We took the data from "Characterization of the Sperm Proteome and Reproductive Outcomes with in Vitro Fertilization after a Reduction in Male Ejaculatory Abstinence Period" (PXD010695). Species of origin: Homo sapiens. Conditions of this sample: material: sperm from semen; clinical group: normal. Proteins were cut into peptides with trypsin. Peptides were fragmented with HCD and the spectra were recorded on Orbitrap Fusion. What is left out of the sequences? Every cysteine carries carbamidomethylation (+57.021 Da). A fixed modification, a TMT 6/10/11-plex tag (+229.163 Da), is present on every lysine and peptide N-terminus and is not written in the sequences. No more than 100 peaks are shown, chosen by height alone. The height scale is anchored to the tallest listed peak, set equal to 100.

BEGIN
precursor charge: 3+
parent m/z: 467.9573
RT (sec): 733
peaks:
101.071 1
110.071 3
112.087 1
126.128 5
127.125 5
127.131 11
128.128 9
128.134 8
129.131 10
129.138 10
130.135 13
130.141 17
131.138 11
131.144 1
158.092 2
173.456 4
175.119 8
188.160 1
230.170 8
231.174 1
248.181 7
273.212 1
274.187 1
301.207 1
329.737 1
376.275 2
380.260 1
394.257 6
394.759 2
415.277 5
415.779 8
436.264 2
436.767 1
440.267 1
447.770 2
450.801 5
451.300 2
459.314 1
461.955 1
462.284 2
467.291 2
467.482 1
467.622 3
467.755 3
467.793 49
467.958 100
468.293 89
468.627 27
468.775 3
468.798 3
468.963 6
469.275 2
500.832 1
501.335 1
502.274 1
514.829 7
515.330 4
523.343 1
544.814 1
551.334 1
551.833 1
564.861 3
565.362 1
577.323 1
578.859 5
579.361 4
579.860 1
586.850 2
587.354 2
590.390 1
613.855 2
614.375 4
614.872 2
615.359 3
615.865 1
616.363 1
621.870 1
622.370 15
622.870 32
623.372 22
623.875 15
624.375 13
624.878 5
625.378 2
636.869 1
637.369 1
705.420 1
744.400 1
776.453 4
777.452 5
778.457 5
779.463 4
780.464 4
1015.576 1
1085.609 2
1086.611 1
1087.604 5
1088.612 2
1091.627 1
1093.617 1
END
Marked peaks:
467.958 precursor+++
468.293 precursor+++ iso1
468.627 precursor+++ iso2
130.141 reporter
130.135 reporter
131.138 reporter
127.131 reporter
129.138 reporter
129.131 reporter
128.128 reporter
230.170 cleaved tag
175.119 y(1)
128.134 reporter
514.829 b(5)++
468.963 precursor+++ iso3
394.257 b(3)++
578.859 b(6)++
450.801 b(4)++
126.128 reporter
127.125 reporter
515.330 b(5)++ iso1
614.375 b(7)++
579.361 b(6)++ iso1
615.359 y(5)
158.092 y(1)-NH3
614.872 b(7)++ iso1
451.300 b(4)++ iso1
462.284 precursor-NH3+++
394.759 b(3)++ iso1
551.334 y(7)++
101.071 immonium Q
231.174 cleaved tag iso1
502.274 y(4)
616.363 y(5) iso1
112.087 immonium R-NH3
301.207 b(1)
329.737 b(2)++
579.860 b(6)++ iso2
744.400 y(6)
551.833 y(7)++ iso1
461.955 precursor-H2O+++
273.212 a(1)
131.144 reporter
Possible peptides:
#1 AKELQQAR (0.99)
Calculated mass: 1400.8505 Da; Mass error: -0.3 ppm; Intensity explained: 60%; Protein: Coatomer subunit delta (ARCN1, P48444); Location: 163-170; Taxon: Homo sapiens; Order not fixed by the main ion series: none